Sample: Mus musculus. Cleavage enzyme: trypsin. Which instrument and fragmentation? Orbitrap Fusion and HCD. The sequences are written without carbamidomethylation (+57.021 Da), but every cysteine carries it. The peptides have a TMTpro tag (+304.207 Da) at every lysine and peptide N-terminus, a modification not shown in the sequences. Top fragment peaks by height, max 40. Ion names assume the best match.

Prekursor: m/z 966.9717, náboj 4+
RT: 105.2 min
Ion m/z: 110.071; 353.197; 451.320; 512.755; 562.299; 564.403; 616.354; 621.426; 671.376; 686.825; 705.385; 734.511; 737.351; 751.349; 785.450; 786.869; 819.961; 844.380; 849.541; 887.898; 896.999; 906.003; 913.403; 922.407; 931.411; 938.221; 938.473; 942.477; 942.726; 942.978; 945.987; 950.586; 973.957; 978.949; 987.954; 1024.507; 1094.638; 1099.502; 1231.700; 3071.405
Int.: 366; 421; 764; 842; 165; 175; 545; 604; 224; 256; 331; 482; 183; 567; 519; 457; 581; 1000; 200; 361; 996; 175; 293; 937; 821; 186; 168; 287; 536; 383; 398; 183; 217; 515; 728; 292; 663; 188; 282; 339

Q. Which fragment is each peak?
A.
y1 +K: 451.320
y2 +I: 564.403
y3 +G: 621.426
y4 +L: 734.511
y5 +D: 849.541
y6 +T: 950.586
y8 +GS: 1094.638
y9 +H: 1231.700
y9²⁺: 616.354
y12²⁺ +PIQ: 785.450
y15²⁺ +PGS(ph): 945.987
b3 +RED: 705.385
b3²⁺: 353.197
b6 +GFD: 1024.507
b6²⁺: 512.755
b9²⁺ +FSN: 686.825
b10²⁺ +E: 751.349
b11²⁺ +A: 786.869
b12²⁺ +D: 844.380
b13²⁺ +S: 887.898
b14²⁺ +S: 931.411
b15²⁺ +I: 987.954
y10-H2O²⁺: 671.376
y13-H3PO4²⁺: 819.961
y15-H3PO4²⁺: 896.999
b14-H2O²⁺: 922.407
b15-H2O²⁺: 978.949
b18-H3PO4²⁺: 1099.502
prec-H3PO4⁴⁺: 942.477
imm H: 110.071
prec-H3PO4⁴⁺ iso1: 942.726
prec-H3PO4⁴⁺ iso2: 942.978

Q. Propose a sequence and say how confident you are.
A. REDGFDFSNEADSSIPGS(ph)PIQHGSTDLGIK [98%]

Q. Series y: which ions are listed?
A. y1, y2, y3, y4, y5, y6, y8, y9, y12 and y15.

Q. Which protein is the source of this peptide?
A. Isoform 2 of Hyccin 2 (Hycc2, Q8C729-2), residues 329 to 358.

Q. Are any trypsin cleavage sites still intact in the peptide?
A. No cut occurred after R1, so the count is 1.